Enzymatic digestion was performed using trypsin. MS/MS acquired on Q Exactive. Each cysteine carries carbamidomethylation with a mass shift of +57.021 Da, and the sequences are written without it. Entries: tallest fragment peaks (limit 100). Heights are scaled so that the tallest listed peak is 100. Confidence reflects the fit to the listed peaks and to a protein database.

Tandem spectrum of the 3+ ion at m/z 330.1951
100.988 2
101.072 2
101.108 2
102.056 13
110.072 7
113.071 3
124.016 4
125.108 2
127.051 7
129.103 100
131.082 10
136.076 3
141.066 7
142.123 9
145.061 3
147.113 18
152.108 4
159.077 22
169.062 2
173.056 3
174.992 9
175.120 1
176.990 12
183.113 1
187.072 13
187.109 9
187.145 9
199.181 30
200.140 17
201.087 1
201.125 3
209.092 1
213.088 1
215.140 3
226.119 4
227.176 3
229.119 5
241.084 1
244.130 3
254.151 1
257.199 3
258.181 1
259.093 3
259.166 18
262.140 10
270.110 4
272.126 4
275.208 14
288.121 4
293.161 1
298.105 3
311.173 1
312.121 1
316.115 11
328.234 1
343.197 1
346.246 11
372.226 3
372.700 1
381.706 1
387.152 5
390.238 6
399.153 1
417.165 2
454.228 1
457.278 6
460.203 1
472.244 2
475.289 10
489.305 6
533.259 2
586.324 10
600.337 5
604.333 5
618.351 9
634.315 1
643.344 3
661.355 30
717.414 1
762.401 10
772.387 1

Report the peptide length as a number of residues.
Residues: 9.

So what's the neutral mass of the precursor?
With 1.00728 as the proton mass, (m/z − 1.00728) × 3 = 987.563 Da.

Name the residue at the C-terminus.
Lysine (K).

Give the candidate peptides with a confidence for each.
LLTGEEAKK
Match confidence: 0.99
Next best: none close

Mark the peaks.
K immonium = 101.11, E immonium = 102.06, y1-H2O = 129.10, y1 = 147.11, a2 = 199.18, b2 = 227.18, y2-H2O = 257.20, y2-NH3 = 258.18, internal TGE-H2O = 270.11, y2 = 275.21, internal TGE = 288.12, internal GEE-H2O = 298.11, internal GEE = 316.12, y3-H2O = 328.23, y3 = 346.25, y7-H2O++ = 372.70, y7++ = 381.71, internal GEEA = 387.15, internal TGEE = 417.17, y4-H2O = 457.28, y4 = 475.29, y5-H2O = 586.32, y5 = 604.33, y6-H2O = 643.34, y6 = 661.36, y7 = 762.40
Further peaks fit a co-eluting peptide: VGDVEVKDK/3 at m/z 330.18, with y2 = 262.14, b3 = 272.13, y3 = 390.24, y4 = 489.31, y5 = 618.35, y6 = 717.41